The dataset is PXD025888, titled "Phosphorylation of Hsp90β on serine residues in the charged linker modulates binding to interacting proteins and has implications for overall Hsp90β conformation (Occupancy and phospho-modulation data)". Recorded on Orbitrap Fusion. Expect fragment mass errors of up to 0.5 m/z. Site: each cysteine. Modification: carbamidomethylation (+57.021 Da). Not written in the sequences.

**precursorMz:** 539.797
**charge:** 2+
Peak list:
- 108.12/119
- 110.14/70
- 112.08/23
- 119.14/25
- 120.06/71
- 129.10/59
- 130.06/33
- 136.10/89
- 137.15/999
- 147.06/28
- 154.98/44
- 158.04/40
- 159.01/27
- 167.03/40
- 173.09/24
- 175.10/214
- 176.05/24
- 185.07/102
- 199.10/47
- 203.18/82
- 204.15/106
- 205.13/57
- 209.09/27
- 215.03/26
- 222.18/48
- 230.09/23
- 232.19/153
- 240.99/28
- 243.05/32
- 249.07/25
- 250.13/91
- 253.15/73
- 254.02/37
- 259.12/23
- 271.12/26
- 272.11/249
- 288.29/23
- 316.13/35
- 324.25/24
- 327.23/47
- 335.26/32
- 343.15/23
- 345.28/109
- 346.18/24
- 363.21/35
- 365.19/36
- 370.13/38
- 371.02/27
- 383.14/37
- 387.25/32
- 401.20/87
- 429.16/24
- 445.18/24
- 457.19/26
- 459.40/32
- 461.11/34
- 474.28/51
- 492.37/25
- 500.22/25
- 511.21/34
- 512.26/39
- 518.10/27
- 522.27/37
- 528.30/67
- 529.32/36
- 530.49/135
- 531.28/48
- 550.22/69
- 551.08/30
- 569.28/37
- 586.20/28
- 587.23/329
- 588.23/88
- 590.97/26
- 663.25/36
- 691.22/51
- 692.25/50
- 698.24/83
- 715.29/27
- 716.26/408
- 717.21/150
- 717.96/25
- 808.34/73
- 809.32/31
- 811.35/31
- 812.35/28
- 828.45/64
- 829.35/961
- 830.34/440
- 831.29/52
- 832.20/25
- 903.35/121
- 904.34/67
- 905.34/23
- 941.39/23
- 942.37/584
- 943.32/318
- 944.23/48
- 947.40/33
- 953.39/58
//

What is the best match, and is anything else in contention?
K(+8.01)LLEGEESR(+10.01) - 0.99

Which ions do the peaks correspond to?
167.03 (y1-H2O), 185.07 (y1), 222.18 (a2), 232.19 (b2-H2O), 250.13 (b2), 272.11 (y2), 335.26 (a3), 345.28 (b3-H2O), 363.21 (b3), 383.14 (y3-H2O), 401.20 (y3), 474.28 (b4-H2O), 492.37 (b4), 512.26 (y4-H2O), 569.28 (y5-H2O), 587.23 (y5), 588.23 (y5 iso1), 698.24 (y6-H2O), 716.26 (y6), 717.21 (y6 iso1), 811.35 (y7-H2O), 829.35 (y7), 830.34 (y7 iso1), 942.37 (y8), 943.32 (y8 iso1)

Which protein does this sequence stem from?
Keratin, type II cytoskeletal 7 (KRT7, P08729), residues 394 to 402 (other genes whose proteins hold it: 4).

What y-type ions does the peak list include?
y1, y2, y3, y5, y6, y7 and y8.

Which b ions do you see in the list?
b2, b3 and b4.